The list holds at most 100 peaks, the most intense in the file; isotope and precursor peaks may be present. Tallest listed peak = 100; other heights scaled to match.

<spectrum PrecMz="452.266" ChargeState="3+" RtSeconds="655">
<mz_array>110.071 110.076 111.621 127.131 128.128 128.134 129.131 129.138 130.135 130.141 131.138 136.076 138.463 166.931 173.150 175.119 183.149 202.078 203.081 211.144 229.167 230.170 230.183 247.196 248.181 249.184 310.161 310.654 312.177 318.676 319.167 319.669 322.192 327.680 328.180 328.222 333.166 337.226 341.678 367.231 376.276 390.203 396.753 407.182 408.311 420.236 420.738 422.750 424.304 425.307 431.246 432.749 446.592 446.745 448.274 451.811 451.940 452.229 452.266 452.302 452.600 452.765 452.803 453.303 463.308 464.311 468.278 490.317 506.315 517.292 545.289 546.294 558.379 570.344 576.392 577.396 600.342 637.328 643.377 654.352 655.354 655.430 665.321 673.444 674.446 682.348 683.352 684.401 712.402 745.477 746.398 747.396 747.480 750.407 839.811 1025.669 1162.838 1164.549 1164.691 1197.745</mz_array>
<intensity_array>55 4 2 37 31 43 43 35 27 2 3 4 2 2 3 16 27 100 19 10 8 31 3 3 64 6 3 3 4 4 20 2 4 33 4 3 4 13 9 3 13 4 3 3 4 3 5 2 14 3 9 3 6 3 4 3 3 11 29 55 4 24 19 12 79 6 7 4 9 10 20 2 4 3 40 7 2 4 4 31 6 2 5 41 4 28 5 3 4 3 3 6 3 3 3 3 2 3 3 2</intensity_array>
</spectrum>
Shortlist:
  [TMT6plex]-NSNHPLSK[TMT6plex] - 99%
Explained intensity: 57%
Cleavages seen: 6 of 7
Order taken from the database: N1-S2
Identified fragments: 110.07 imm. H; 127.13 reporter ion; 128.13 reporter ion; 128.13 reporter ion; 129.13 reporter ion; 129.14 reporter ion; 130.14 reporter ion; 130.14 reporter ion; 131.14 reporter ion; 183.15 PL-CO internal; 211.14 PL internal; 230.17 whole tag; 328.22 y4-H2O²⁺; 333.17 b4-NH3²⁺; 337.23 y4²⁺; 341.68 b4²⁺; 376.28 y1; 390.20 b5²⁺; 396.75 y5-H2O²⁺; 431.25 b2; 446.59 parent-NH3³⁺; 446.75 b6²⁺; 452.27 parent³⁺; 452.60 parent³⁺ M+1; 463.31 y2; 464.31 y2 M+1; 517.29 a3; 545.29 b3; 546.29 b3 M+1; 558.38 y3-H2O; 576.39 y3; 577.40 y3 M+1; 654.35 a4; 655.35 a4 M+1; 655.43 y4-H2O; 665.32 b4-NH3; 673.44 y4; 674.45 y4 M+1; 682.35 b4; 683.35 b4 M+1

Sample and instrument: Taxon: Chryseobacterium sp. P567. Experimental condition: strain: WX1; material: cells; time: 24 h; medium: doxycycline degradation medium. Digested with trypsin. Acquisition details: instrument Orbitrap Exploris 480, fragmentation HCD.